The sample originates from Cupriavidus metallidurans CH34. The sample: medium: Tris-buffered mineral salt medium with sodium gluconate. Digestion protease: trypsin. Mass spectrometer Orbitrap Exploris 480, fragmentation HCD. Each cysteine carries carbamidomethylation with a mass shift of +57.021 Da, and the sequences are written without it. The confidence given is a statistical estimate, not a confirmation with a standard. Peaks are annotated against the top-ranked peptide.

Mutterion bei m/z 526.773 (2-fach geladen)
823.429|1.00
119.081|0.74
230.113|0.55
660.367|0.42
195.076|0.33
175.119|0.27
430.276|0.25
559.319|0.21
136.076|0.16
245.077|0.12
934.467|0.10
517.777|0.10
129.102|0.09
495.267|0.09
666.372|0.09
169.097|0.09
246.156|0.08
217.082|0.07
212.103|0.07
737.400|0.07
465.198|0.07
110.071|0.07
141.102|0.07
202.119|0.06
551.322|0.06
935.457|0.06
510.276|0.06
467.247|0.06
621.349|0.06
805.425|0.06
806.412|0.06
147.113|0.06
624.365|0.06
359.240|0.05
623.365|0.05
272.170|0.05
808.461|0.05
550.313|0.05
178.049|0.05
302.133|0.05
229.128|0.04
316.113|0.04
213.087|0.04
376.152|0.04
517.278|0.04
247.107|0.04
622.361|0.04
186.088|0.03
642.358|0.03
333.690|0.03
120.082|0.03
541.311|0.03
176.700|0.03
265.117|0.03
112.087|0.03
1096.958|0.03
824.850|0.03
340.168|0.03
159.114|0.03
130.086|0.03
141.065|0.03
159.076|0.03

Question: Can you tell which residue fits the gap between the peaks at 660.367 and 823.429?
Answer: They sit 163.062 apart, and that matches tyrosine (Y) (residue mass 163.063).

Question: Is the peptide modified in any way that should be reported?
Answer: None.

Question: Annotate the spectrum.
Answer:
175.119: y1 +R
246.156: y2 +A
359.240: y3 +I
430.276: y4 +A
559.319: y5 +E
660.367: y6 +T
823.429: y7 +Y
230.113: b2 +TQ
229.128: y2-NH3
541.311: y5-H2O
642.358: y6-H2O
805.425: y7-H2O
934.467: y8-NH3
467.247: y8-H2O^2
212.103: b2-H2O
213.087: b2-NH3
376.152: b3-NH3
202.119: a2
247.107: int YT-H2O
265.117: int YT
302.133: int TEA
465.198: int YTEA
112.087: immonium R-NH3
136.076: immonium Y

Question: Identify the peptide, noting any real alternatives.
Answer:
* TQYTEAIAR (99%)

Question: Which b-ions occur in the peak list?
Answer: b2.

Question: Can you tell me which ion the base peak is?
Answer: The m/z 823.429 peak is y7, meaning the last 7 residues (YTEAIAR), charge 1+.

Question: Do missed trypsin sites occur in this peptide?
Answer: None.

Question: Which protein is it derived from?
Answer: Anthranilate/para-aminobenzoate synthase component I (pabB, Q1LJ83), residues 147 to 155.